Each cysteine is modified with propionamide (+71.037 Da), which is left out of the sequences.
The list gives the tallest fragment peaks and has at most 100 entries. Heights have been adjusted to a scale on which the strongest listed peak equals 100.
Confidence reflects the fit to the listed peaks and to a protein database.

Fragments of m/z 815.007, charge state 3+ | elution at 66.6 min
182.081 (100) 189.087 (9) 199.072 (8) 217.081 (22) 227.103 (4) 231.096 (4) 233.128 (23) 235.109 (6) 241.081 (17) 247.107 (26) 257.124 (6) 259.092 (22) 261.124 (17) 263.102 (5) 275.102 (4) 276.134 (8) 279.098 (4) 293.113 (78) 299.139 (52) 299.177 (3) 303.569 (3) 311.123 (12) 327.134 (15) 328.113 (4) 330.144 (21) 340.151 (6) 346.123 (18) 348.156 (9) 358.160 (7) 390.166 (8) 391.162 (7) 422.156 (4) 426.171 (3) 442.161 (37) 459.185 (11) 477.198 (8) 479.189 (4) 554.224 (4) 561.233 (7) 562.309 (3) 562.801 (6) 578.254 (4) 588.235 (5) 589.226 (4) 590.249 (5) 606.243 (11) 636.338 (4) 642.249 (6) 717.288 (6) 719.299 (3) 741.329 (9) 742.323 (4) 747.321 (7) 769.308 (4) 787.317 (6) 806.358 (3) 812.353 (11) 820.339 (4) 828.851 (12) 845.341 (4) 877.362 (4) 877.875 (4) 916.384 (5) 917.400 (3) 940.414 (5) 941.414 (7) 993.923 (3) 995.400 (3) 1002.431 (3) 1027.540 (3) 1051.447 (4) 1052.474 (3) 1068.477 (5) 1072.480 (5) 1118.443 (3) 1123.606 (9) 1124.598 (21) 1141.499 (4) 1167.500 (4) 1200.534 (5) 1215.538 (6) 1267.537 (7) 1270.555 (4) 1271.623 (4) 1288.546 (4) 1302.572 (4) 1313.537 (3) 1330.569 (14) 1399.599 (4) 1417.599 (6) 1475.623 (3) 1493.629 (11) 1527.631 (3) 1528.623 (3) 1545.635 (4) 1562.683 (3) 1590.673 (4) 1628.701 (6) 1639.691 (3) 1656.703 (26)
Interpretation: YYDFQQAVDHPEYPYSEEY
Confidence: very strong
Calculated monoisotopic mass: 2441.9964 Da
Bond coverage: 13 of 18
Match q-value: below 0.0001
From protein: Aldo-keto reductase family 1 member C3-like (LOC527068, Q3ZCA6)
Protein positions: 305-323
Measured neutral mass: 2441.999 Da
Ion assignments:
m/z 182.081: y1
m/z 293.113: y2-H2O
m/z 299.139: a2
m/z 442.161: b3
m/z 1656.703: b13
m/z 233.128: int. YP-CO
m/z 259.092: int. EE
m/z 217.081: int. SE
m/z 330.144: int. PYS-H2O
m/z 346.123: int. SEE
m/z 241.081: int. EE-H2O
m/z 261.124: int. YP
m/z 327.134: b2
m/z 311.123: y2
m/z 828.851: b13++
m/z 606.243: int. PYSEE
m/z 1493.629: b12
m/z 348.156: int. PYS
m/z 189.087: int. SE-CO
m/z 199.072: int. SE-H2O
m/z 276.134: int. FQ
m/z 477.198: int. PYSE
m/z 390.166: int. PEY
m/z 1267.537: b10
m/z 747.321: b12++
m/z 561.233: a4
m/z 391.162: int. DFQ
m/z 235.109: int. DF-CO
m/z 787.317: y6
m/z 717.288: b5
m/z 257.124: int. QQ
m/z 1628.701: a13
m/z 916.384: b7
m/z 263.102: int. DF
m/z 279.098: int. YD
m/z 845.341: b6
m/z 820.339: b13-NH3++
m/z 589.226: b4
m/z 769.308: y6-H2O
m/z 231.096: int. EE-CO
m/z 227.103: int. PE
m/z 554.224: int. YDFQ
m/z 328.113: int. SEE-H2O
m/z 422.156: y3-H2O
m/z 479.189: int. DHPE
m/z 1475.623: b12-H2O
m/z 993.923: b16-NH3++
m/z 1313.537: y10
m/z 1002.431: b16++
m/z 1528.623: y12 isotope
m/z 1527.631: y12

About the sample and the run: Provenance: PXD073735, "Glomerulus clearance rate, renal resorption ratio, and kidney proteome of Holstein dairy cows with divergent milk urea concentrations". Origin (species): Bos taurus. Sample conditions: strain: German Holstein; material: kidney cortex and medulla; medium: total mixed ration, 15% crude protein. Proteins were cut into peptides with trypsin. Spectra were acquired on Q Exactive HF.